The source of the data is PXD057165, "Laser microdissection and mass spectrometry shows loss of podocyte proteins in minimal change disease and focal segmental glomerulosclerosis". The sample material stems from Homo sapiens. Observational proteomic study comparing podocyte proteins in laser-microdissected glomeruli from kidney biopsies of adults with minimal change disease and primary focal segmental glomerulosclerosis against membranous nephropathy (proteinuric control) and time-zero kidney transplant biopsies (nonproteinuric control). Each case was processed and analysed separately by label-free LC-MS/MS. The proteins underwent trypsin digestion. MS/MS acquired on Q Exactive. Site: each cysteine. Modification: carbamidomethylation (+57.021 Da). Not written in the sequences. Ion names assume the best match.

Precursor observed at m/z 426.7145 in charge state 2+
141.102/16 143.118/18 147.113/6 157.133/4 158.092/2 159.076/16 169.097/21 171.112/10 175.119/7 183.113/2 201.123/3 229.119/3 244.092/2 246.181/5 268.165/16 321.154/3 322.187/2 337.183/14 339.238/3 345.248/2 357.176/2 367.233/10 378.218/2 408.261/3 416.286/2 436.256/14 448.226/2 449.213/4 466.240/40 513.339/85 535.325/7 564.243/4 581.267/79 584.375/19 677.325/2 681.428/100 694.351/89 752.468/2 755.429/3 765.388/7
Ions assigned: 175.119 = y1 | 466.240 = y3 | 581.267 = y4 | 694.351 = y5 | 765.388 = y6 | 159.076 = b2 | 158.092 = y1-NH3 | 321.154 = y2-NH3 | 448.226 = y3-H2O | 449.213 = y3-NH3 | 564.243 = y4-NH3 | 677.325 = y5-NH3 | 201.123 = int(LD-CO) | 229.119 = int(LD) | 244.092 = int(DQ) | 357.176 = int(LDQ)
Call: SALDQYR
Probability: 0.99
Modifications: none
Precursor error: +0.8 ppm
Explained intensity: 42%
Protein match: Plectin (PLEC, Q15149)
Residues: 4354-4360
Order not shown by the fragments: Q5-Y6